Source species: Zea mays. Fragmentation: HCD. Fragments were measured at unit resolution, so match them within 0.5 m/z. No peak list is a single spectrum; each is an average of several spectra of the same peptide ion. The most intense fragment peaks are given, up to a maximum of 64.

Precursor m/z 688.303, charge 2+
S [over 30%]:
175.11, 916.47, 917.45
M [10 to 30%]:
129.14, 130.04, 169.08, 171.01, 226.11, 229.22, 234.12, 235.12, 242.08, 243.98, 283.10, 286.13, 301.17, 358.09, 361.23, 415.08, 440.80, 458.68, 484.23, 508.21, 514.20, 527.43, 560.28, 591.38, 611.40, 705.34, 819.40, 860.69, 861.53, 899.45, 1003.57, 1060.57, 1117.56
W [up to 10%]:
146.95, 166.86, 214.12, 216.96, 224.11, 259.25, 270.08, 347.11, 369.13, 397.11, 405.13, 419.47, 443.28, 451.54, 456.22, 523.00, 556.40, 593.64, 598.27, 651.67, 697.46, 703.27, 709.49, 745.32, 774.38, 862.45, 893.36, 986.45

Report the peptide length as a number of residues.
14 residues.

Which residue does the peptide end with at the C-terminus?
It is arginine (R).

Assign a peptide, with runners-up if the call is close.
SGGGGGSPNNTEWR (very strong, 99%)

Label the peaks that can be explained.
175.11 (y1), 361.23 (y2), 591.38 (y4), 705.34 (y5), 819.40 (y6), 916.47 (y7), 1003.57 (y8), 1060.57 (y9), 1117.56 (y10), 259.25 (b4), 899.45 (y7-NH3), 986.45 (y8-NH3), 443.28 (b7-NH3), 917.45 (y7 13C)

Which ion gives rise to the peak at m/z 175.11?
That peak, m/z 175.11, is y1: the last residue (R), charge 1+.

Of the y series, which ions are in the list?
y1, y2, y4, y5, y6, y7, y8, y9 and y10.

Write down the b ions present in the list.
b4.